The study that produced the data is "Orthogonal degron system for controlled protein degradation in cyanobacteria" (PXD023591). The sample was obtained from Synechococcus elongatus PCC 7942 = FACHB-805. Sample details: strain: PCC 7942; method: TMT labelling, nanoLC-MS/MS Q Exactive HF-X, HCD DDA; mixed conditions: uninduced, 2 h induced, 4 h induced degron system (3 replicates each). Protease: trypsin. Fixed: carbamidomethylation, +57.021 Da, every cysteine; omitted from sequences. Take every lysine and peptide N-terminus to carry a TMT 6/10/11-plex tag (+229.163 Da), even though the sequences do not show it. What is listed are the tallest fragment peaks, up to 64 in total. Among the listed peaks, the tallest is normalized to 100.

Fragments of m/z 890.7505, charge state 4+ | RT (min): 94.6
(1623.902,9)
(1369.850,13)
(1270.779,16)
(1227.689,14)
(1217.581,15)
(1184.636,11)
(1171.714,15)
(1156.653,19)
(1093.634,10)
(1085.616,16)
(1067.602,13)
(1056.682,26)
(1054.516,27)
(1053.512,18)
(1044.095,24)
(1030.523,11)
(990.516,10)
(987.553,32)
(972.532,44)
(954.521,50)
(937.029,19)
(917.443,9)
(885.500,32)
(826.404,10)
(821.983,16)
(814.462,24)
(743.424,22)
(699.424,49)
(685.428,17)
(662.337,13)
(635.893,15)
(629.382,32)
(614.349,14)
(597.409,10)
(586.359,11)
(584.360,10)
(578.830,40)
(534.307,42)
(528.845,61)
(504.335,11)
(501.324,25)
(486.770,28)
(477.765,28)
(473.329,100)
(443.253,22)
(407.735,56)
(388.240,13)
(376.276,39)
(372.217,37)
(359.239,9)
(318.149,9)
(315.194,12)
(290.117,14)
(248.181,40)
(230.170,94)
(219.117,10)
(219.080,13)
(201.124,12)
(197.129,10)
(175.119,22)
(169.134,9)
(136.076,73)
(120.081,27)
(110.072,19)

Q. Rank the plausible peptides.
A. SALQNAASIAAM[Oxidation]VLTTECIVVDKPEPK
Est. probability: 0.99

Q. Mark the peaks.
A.
mz,ion
201.124,int. SI
219.080,int. AM[Oxidation]
230.170,tag ion
290.117,int. AAM[Oxidation]
318.149,int. AM[Oxidation]V
376.276,y_1
388.240,b_2
473.329,y_2
501.324,b_3
528.845,y_5^2
584.360,y_3-H2O
586.359,y_6^2
629.382,b_4
635.893,y_7^2
685.428,y_8^2
699.424,y_4
743.424,b_5
814.462,b_6
821.983,y_10^2
885.500,b_7
937.029,y_12^2
954.521,b_8-H2O
972.532,b_8
987.553,y_13^2
1044.095,y_14^2
1056.682,y_5
1067.602,b_9-H2O
1085.616,b_9
1093.634,y_15^2
1156.653,b_10
1171.714,y_6
1227.689,b_11
1270.779,y_7
1369.850,y_8